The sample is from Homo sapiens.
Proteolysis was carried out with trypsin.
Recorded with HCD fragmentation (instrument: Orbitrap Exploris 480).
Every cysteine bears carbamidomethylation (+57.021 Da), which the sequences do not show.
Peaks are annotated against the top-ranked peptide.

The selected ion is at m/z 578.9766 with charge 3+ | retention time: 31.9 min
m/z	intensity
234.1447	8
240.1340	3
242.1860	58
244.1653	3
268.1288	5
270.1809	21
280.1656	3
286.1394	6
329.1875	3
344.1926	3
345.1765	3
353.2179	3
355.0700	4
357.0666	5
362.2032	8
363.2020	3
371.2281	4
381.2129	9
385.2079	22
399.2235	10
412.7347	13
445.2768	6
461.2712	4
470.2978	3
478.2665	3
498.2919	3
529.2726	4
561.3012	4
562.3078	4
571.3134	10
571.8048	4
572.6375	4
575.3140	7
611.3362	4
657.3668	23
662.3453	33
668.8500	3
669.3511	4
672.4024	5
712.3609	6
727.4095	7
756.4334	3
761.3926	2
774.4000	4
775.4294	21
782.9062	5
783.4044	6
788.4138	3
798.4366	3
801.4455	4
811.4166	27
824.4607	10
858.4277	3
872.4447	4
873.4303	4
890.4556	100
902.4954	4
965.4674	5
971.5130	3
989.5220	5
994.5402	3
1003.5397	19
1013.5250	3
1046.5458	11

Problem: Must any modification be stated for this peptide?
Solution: Yes, record formylation on S3.

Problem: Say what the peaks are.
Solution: y7+ 657.3668, y7++ 329.1875, y8+ 756.4334, y10+ 994.5402, y12++ 611.3362, y13++ 668.8500, y15++ 782.9062, y16++ 811.4166, b3+ 286.1394, b4+ 399.2235, y15-NH3++ 774.4000, b3-H2O+ 268.1288, b4-H2O+ 381.2129, a4+ 371.2281, y13++ isotope 669.3511, y15++ isotope 783.4044

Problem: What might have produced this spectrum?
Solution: IGS[+27.9949]LDNITHVPGGGNKK (prob. 90%)